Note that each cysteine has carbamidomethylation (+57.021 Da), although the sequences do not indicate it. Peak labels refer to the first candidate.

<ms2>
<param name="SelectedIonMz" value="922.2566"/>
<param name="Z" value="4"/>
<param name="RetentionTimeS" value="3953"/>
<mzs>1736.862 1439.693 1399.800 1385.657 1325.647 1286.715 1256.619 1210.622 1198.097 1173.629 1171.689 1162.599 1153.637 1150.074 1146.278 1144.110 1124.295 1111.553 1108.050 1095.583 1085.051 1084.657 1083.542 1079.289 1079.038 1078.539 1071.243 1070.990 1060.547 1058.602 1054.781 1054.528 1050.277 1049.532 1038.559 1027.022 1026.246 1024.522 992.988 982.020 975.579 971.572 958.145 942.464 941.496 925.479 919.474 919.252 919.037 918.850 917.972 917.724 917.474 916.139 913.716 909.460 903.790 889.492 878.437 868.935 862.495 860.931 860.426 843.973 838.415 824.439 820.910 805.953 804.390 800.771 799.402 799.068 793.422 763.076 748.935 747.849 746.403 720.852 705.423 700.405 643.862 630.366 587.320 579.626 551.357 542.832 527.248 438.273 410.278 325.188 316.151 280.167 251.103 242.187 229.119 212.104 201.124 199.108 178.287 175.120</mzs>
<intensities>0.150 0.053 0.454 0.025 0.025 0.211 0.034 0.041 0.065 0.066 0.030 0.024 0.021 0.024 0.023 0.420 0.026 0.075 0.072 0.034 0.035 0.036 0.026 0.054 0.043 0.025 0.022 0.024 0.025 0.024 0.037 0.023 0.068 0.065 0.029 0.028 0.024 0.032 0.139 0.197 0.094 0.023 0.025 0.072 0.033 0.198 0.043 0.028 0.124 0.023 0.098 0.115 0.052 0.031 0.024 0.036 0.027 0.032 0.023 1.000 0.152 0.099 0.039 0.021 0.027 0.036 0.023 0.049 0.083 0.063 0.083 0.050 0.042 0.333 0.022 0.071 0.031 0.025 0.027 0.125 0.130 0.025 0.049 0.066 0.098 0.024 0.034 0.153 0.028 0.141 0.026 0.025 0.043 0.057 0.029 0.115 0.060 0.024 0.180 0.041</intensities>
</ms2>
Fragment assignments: 175.120 (y1+ +R) | 824.439 (y7+) | 1024.522 (y9+ +AE) | 1111.553 (y10+ +S) | 1210.622 (y11+ +V) | 1325.647 (y12+ +D) | 1439.693 (y13+ +N) | 1736.862 (y16+ +PTV) | 868.935 (y16++) | 579.626 (y16+++) | 925.479 (y17++ +I) | 982.020 (y18++ +L) | 1038.559 (y19++ +I) | 1095.583 (y20++ +N) | 1144.110 (y21++ +P) | 763.076 (y21+++) | 800.771 (y22+++ +I) | 1124.295 (y31+++) | 229.119 (b2+ +DI) | 316.151 (b3+ +S) | 1060.547 (b10+) | 1173.629 (b11+ +L) | 587.320 (b11++) | 1286.715 (b12+ +I) | 643.862 (b12++) | 1399.800 (b13+ +I) | 700.405 (b13++) | 748.935 (b14++ +P) | 805.953 (b15++ +N) | 862.495 (b16++ +I) | 919.037 (b17++ +L) | 975.579 (b18++ +I) | 860.426 (y16-NH3++) | 201.124 (a2+) | 199.108 (internal PT) | 212.104 (internal PN) | 325.188 (internal IPN) | 438.273 (internal IIPN) | 527.248 (internal PTVND) | 551.357 (internal PNILI)
Leading candidate: DISPQAPTHILIIPNILIPTVNDVSAEHE[Methyl]QALGR (prob. 75%)

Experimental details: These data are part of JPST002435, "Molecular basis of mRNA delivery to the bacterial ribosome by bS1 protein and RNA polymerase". Sample origin: Escherichia coli. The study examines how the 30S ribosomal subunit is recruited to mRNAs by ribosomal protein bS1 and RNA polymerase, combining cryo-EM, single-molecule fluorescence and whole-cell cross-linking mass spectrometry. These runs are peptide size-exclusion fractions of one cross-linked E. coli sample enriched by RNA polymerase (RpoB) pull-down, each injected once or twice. Sample details: fraction: peptide SEC fraction 5. The protease here was trypsin. The spectra come from Orbitrap Fusion Lumos, and fragmentation was by HCD.